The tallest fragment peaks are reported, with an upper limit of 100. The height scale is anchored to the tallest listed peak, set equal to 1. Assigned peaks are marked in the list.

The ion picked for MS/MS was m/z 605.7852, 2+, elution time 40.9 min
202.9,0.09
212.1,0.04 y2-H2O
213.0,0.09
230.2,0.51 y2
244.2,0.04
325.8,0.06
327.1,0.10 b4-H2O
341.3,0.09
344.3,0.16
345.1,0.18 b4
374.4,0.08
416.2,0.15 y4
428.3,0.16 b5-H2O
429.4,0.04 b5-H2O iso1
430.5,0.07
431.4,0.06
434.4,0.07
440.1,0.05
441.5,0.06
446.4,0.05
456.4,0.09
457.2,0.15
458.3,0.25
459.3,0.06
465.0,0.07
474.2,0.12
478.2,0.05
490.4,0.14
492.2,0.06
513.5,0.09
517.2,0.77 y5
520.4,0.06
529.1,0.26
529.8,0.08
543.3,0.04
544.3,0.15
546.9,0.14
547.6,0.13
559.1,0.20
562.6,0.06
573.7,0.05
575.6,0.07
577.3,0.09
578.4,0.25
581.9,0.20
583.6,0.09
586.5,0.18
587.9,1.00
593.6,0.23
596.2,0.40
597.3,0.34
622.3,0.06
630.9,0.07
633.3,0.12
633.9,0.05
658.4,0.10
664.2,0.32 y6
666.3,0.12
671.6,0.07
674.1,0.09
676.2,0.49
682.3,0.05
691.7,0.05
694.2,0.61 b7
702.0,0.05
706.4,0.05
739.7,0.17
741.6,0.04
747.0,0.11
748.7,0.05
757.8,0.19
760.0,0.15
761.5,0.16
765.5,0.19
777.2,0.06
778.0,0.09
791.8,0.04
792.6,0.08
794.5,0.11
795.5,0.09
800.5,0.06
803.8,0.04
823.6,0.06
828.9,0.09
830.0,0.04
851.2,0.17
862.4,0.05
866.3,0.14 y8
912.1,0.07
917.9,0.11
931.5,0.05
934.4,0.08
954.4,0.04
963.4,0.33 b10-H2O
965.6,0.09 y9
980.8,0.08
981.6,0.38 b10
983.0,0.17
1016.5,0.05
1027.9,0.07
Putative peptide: ASSVTTFTGEPN [99%]
Formula: C51H79N13O21
Bond coverage: 6 of 11
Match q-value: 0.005
Organism: Homo sapiens
Observed mass: 1209.556 Da
Peptide ends: one end was not made by the enzyme
Stretches of unproven order: A1-S3, G9-E10, P11-N12

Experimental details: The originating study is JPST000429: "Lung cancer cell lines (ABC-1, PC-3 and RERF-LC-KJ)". The sample material stems from Homo sapiens. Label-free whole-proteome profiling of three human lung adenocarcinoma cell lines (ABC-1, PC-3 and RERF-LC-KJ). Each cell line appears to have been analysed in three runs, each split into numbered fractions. Enzymatic digestion was performed using trypsin. Setup: LTQ Orbitrap, CID. MS2 resolution: low (0.5 m/z tolerance).